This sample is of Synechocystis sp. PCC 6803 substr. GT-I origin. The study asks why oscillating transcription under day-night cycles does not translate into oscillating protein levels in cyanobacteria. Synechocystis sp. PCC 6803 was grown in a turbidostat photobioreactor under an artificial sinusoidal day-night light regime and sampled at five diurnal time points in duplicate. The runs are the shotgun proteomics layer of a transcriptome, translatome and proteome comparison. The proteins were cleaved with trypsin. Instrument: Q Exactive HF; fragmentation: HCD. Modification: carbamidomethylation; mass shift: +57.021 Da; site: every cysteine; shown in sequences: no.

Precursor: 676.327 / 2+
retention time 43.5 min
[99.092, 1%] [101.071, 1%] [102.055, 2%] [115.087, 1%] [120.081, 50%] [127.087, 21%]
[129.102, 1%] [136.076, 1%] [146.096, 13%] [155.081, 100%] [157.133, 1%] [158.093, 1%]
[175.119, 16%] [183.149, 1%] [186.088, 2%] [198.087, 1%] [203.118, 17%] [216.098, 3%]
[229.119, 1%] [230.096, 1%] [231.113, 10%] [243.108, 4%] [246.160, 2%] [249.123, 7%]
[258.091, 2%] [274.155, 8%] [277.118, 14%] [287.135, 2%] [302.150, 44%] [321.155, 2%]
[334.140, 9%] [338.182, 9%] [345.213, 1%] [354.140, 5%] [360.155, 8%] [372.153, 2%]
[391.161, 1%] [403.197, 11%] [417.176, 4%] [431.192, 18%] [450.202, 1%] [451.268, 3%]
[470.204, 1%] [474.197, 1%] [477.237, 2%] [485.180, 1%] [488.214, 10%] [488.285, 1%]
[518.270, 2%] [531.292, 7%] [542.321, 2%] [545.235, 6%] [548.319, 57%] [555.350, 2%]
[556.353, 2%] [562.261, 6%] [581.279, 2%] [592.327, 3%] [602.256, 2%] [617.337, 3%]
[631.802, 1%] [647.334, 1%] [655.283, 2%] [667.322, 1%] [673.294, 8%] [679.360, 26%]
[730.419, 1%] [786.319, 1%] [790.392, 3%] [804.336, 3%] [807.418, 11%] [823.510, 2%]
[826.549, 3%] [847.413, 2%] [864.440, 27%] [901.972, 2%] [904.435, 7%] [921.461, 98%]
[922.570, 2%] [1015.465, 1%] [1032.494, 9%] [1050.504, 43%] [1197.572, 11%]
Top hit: [Delta:H(2)C(2)]-AGFEGGQMPLYR (very likely)
Modified residues: an acetaldehyde adduct on the N-terminus | Protein match: Large ribosomal subunit protein uL15 (rplO, P73303) | Position in protein: 48-59 | Observed mass: 1350.639 Da | Stretches of unproven order: A1-G2
Ions assigned:
- immonium Q, 101.071
- immonium E, 102.055
- immonium F, 120.081
- a2, 127.087
- immonium Y, 136.076
- b2, 155.081
- y1-NH3, 158.093
- y1, 175.119
- int GQ, 186.088
- int GGQ, 243.108
- int FE-CO, 249.123
- a3, 274.155
- int FE, 277.118
- b3, 302.150
- y2-NH3, 321.155
- int GFE, 334.140
- y2, 338.182
- int EGGQ, 372.153
- int GFEG, 391.161
- a4, 403.197
- b4, 431.192
- y3, 451.268
- b5-H2O, 470.204
- b5, 488.214
- y4-NH3, 531.292
- b6, 545.235
- y4, 548.319
- b7-H2O, 655.283
- precursor-H2O²⁺, 667.322
- b7, 673.294
- y5, 679.360
- b8-H2O, 786.319
- y6-NH3, 790.392
- b8, 804.336
- y6, 807.418
- y7-NH3, 847.413
- y7, 864.440
- y8-NH3, 904.435
- y8, 921.461
- y9-H2O, 1032.494
- y9, 1050.504
- y10, 1197.572